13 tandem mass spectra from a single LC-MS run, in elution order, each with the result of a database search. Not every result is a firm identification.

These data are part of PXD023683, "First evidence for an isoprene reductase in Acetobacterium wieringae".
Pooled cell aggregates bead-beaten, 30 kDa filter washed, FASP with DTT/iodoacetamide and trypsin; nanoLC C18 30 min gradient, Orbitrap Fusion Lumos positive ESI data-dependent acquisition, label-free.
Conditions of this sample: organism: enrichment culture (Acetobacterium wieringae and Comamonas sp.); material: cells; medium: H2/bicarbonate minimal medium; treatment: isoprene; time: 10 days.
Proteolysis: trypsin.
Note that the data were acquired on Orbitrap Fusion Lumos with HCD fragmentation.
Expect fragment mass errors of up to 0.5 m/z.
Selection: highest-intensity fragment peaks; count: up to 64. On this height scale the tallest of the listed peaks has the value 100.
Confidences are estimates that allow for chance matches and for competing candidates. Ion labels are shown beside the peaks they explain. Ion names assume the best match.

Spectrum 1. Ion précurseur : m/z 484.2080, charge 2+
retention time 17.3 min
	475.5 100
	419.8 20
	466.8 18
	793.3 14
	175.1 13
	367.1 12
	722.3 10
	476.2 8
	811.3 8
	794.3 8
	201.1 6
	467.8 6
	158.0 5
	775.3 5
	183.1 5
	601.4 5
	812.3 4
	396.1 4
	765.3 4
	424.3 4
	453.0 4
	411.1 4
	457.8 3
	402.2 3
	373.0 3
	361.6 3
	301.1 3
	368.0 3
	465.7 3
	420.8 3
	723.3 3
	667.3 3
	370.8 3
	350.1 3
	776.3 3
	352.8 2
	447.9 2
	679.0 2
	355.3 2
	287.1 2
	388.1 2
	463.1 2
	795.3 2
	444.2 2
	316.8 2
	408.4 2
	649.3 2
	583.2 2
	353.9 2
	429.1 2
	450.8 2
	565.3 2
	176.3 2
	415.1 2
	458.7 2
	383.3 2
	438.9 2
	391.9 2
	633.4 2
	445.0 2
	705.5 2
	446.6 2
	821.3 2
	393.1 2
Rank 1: unknown

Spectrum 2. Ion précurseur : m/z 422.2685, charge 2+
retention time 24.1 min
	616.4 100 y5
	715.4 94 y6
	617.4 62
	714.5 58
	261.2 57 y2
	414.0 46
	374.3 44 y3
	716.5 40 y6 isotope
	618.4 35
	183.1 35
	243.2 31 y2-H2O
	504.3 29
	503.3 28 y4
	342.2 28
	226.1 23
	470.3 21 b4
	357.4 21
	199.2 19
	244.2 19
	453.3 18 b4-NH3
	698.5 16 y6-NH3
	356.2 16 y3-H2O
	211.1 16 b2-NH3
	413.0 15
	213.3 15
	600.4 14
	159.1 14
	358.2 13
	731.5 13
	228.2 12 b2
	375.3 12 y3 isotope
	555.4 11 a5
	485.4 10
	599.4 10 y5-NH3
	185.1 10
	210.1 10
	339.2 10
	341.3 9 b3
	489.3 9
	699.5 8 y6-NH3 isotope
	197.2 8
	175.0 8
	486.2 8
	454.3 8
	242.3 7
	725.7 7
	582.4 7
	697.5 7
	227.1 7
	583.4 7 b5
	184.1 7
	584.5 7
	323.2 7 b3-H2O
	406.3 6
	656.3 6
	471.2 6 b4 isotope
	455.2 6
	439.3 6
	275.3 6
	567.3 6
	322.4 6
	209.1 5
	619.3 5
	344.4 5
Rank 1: KVLEINK - 0.95
Elemental formula: C38H70N10O11

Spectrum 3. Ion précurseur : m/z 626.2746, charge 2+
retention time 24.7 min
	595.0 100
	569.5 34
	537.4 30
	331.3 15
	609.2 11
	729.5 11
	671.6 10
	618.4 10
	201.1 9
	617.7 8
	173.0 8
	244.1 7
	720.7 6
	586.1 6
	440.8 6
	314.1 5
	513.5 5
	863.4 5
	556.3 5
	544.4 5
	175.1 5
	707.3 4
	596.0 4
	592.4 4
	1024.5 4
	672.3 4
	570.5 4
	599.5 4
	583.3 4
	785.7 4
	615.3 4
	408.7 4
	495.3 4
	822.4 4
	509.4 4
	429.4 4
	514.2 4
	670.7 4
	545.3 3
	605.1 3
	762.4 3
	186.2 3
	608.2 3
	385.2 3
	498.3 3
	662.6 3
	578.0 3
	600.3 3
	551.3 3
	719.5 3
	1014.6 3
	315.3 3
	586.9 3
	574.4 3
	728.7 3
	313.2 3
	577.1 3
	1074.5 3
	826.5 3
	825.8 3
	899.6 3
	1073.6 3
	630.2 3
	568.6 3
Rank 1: no confident match

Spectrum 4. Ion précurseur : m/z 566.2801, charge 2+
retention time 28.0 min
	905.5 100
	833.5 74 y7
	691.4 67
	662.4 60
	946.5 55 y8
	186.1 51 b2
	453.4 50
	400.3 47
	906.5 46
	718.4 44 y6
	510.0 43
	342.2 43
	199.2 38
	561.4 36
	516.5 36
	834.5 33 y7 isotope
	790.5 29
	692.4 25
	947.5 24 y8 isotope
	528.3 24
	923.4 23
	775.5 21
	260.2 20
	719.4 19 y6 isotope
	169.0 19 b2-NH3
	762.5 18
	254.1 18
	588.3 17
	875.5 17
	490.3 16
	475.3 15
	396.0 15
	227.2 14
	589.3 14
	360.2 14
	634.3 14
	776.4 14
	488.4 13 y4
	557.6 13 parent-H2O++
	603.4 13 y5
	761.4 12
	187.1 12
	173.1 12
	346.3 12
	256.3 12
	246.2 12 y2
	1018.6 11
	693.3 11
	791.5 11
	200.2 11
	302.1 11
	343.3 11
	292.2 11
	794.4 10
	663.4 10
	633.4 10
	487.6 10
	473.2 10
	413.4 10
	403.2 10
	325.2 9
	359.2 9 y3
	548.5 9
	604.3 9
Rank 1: ANLDDDEIVK - 0.98
Elemental formula: C47H78N12O20

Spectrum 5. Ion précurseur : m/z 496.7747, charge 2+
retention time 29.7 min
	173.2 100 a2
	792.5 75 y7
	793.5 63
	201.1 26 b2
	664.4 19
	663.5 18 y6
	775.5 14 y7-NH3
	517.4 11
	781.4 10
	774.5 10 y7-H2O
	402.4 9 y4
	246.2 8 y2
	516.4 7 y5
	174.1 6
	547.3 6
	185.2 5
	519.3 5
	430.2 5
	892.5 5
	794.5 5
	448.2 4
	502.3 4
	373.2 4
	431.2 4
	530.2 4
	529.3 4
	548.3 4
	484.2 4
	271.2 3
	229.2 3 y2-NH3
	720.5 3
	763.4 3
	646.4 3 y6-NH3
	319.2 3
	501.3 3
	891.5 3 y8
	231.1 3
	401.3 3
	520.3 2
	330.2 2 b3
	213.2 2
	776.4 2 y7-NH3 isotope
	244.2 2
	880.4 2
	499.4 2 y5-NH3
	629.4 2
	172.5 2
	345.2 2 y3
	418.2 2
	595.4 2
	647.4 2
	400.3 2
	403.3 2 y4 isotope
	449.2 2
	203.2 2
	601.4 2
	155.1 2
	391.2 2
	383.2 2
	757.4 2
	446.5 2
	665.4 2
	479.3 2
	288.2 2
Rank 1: TVEFNGVVK - 0.98
Elemental formula: C45H73N11O14

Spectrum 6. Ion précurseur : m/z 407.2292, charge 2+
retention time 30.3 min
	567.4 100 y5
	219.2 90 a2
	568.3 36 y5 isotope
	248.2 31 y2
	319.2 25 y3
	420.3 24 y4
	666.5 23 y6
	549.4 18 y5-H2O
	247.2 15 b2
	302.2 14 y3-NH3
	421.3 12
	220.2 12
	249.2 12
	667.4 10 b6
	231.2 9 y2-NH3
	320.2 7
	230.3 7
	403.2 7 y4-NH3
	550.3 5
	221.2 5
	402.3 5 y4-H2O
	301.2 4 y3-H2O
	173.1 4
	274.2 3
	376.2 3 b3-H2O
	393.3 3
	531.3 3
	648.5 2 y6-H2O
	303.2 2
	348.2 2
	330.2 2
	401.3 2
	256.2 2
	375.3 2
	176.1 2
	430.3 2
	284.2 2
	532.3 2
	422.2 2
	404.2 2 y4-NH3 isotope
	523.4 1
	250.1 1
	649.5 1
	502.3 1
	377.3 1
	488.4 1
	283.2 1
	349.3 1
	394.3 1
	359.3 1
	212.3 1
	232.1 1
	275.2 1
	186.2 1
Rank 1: FVFTATK - 0.98
Elemental formula: C40H60N8O10

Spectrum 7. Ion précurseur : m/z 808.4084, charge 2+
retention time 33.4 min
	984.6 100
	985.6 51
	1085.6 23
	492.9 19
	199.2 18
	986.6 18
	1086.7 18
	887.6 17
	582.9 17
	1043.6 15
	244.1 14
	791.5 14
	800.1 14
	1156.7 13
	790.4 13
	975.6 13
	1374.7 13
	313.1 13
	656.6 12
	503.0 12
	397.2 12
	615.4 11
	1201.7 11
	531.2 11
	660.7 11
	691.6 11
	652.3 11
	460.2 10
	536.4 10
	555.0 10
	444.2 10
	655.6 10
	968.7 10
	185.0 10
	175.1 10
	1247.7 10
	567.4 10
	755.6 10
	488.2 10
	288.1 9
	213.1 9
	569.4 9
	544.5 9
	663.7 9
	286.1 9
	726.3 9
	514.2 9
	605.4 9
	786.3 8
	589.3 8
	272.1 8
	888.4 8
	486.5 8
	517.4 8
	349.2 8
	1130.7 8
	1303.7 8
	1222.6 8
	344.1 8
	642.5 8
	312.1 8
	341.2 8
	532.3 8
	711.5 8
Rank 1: unidentified

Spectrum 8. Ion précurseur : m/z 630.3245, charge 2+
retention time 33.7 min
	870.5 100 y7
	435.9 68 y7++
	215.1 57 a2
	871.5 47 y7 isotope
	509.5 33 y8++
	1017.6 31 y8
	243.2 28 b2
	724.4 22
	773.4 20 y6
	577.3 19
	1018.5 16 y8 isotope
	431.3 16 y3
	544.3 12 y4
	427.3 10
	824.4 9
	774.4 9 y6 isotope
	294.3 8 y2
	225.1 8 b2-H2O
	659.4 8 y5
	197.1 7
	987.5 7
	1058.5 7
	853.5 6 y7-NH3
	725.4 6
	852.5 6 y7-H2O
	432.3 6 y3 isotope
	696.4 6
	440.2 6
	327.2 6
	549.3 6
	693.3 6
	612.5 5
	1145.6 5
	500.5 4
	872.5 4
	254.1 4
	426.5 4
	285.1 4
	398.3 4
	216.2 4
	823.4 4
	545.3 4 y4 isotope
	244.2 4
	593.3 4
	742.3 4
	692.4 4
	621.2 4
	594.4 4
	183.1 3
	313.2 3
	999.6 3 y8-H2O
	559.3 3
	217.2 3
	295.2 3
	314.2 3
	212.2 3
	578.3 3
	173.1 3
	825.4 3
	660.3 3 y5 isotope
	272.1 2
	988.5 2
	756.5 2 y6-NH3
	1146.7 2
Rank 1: EIFPNDLHFK - 0.98
Elemental formula: C60H86N14O16

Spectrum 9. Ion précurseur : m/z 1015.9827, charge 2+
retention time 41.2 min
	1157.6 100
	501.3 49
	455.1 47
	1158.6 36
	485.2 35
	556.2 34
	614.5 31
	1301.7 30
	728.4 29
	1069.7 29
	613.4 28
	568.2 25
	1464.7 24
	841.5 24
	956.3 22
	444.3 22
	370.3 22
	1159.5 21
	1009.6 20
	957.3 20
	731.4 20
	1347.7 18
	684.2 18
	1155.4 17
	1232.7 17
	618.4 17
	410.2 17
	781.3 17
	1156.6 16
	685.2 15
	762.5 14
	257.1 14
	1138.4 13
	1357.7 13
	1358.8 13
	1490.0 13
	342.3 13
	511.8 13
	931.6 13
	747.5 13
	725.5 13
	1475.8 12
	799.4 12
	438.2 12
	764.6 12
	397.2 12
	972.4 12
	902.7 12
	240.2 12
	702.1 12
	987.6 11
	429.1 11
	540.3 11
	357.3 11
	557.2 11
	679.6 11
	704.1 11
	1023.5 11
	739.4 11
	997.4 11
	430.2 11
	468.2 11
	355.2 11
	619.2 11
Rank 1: unknown

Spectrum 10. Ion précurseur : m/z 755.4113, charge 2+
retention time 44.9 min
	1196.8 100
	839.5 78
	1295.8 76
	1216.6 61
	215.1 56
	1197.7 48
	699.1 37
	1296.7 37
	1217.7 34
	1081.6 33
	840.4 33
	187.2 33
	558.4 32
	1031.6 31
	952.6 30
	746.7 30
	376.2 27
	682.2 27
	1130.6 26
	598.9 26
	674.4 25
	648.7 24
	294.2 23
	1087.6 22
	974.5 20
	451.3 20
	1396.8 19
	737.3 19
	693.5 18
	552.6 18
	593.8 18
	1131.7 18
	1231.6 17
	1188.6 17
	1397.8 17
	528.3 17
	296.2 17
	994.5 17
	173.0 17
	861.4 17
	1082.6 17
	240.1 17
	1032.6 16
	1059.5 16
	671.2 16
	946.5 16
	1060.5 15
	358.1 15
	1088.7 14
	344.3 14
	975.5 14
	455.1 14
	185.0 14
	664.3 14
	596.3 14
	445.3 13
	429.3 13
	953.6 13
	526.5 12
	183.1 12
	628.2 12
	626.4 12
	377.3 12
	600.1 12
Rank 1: not identified

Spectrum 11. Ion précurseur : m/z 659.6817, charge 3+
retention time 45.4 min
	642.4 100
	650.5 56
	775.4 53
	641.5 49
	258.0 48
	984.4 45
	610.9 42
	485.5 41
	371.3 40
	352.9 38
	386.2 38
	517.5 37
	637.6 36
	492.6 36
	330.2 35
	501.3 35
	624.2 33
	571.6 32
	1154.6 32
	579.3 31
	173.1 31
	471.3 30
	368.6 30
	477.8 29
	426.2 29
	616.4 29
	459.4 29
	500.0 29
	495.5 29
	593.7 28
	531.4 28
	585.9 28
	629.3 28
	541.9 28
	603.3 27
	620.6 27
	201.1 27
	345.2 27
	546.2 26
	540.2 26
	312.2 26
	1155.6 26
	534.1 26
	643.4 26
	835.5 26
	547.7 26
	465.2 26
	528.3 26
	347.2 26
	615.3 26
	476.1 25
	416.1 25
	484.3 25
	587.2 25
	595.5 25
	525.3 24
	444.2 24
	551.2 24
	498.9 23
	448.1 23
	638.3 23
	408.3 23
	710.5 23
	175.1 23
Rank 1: unidentified

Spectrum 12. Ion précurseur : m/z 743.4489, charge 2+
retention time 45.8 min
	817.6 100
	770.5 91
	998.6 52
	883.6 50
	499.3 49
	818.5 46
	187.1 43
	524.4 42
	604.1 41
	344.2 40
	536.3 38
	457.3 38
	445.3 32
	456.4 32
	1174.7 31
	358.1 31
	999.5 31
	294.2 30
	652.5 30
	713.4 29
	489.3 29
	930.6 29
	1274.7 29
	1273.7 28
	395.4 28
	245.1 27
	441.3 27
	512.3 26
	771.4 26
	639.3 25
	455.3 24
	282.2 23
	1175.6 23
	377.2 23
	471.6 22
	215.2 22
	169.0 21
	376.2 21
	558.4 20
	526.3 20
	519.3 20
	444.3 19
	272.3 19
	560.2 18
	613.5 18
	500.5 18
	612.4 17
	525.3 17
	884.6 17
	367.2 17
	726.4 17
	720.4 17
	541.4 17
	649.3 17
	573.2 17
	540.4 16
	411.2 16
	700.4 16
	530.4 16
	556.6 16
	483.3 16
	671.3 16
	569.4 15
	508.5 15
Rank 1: unknown

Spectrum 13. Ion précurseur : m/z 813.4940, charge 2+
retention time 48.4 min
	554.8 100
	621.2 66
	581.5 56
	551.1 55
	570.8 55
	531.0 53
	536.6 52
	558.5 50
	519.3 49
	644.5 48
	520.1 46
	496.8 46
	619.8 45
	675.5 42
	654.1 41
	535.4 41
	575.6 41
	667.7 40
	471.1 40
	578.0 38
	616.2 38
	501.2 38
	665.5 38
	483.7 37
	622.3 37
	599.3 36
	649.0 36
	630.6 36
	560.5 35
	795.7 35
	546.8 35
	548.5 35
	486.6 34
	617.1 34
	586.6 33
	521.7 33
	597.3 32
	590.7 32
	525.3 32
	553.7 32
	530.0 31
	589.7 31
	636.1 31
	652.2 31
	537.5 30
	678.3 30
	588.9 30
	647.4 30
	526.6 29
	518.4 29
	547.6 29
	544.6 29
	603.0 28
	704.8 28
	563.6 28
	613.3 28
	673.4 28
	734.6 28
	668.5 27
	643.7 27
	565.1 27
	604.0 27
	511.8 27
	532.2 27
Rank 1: no reliable match